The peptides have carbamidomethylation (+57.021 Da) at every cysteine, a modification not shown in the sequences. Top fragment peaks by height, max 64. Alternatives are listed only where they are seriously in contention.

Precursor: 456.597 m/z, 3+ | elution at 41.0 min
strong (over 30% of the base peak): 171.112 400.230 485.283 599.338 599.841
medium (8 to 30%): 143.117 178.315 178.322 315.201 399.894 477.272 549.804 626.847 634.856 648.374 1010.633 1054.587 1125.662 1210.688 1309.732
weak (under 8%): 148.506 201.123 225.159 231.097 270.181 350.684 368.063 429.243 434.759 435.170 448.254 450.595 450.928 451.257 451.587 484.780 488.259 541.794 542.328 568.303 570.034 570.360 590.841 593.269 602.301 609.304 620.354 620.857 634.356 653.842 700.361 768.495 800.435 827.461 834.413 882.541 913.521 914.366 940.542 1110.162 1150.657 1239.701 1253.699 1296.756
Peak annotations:
ion	m/z
y7^2	434.759
y8^2 +T	485.283
y9^2 +E	549.804
y10^2 +V	599.338
y10^3	399.894
y11^2 +A	634.856
z2 +RR	315.201
z3 +N	429.243
z4 +L	542.328
z8^2	477.272
z9^2 +E	541.794
z11^2 +AV	626.847
b2 +VA	171.112
b3 +V	270.181
c8	827.461
c9 +L	940.542
c10 +N	1054.587
c11 +R	1210.688
z11+H	1253.699
a2	143.117
prec-H2O^3	450.595
internal ET	231.097
prec-H2O^3+i	450.928
y10^2+i	599.841
Putative IDs: {"VAVETPVNLNRR": "99%"}
Modified residues: none | Chemical formula: C58H102N20O18 | Calculated monoisotopic mass: 1366.7681 Da | Matched intensity: 61% | Bonds covered: 9 of 11 | Residues whose order the peaks leave open: P6-N8

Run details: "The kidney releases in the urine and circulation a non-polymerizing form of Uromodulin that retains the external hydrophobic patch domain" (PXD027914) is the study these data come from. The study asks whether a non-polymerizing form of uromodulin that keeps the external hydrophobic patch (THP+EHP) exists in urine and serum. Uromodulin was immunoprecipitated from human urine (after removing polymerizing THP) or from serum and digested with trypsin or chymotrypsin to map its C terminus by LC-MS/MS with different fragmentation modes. Cleaved with trypsin. Fragmentation = EThcD.